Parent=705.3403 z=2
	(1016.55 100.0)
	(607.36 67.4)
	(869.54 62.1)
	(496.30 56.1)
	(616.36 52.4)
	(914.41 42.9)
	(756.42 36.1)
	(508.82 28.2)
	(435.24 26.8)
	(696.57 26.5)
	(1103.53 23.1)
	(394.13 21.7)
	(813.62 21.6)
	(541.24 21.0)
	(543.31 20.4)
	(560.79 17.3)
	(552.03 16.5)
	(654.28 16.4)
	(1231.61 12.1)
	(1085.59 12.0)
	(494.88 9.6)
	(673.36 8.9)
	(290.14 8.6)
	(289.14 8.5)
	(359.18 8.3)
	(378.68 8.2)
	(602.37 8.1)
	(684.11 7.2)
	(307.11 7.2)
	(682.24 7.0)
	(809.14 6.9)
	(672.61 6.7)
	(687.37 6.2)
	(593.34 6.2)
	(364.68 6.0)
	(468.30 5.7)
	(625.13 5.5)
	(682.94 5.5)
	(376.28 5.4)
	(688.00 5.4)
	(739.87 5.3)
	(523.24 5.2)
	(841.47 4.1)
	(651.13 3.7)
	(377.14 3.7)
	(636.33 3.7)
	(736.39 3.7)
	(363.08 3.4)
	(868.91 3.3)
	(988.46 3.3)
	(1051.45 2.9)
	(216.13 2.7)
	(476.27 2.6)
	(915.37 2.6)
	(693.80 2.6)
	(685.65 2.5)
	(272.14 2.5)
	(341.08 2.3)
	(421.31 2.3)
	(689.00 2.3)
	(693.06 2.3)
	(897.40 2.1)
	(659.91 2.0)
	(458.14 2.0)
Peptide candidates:
  (tmt)-EHPYLFSQC(cam), confident
Mods: a TMT 6/10/11-plex tag on the N-terminus and carbamidomethylation on C9
Explained intensity: 68%
Backbone bonds with an ion: 8 of 8
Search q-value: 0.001
Protein's organism: Homo sapiens
Precursor neutral mass: 1408.666 Da
Specificity: one end was not made by the enzyme
Ion assignments: 1016.55 b6; 869.54 b5; 496.30 b2; 616.36 b8^2; 914.41 y7; 756.42 b4; 508.82 b6^2; 435.24 b5^2; 696.57 precursor-H2O^2; 1103.53 b7; 394.13 y3; 541.24 y4; 654.28 y5; 1231.61 b8; 1085.59 b7-H2O; 290.14 y2-NH3; 289.14 y2-H2O; 359.18 b1; 378.68 b4^2; 307.11 y2; 593.34 b3; 468.30 a2; 523.24 y4-H2O; 841.47 a5; 636.33 y5-H2O; 1051.45 y8; 915.37 y7+i; 897.40 y7-NH3

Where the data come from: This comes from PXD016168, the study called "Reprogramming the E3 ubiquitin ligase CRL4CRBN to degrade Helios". Organism: Homo sapiens. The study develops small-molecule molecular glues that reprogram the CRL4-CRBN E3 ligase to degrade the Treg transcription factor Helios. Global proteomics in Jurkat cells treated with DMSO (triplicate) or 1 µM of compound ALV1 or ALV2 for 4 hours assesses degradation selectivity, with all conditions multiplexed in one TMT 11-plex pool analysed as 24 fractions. The sample: run type: fraction series; strain: Jurkat; material: cells; health: T-cell acute lymphoblastic leukemia cell line; time: 4 hours; tmt channels: vehicle (DMSO) x3, ALV1 1 µM, ALV2 1 µM; fraction: 2. enzyme=trypsin. Recorded with CID fragmentation (instrument: Orbitrap Fusion Lumos). Fragment tolerance: 0.5 m/z.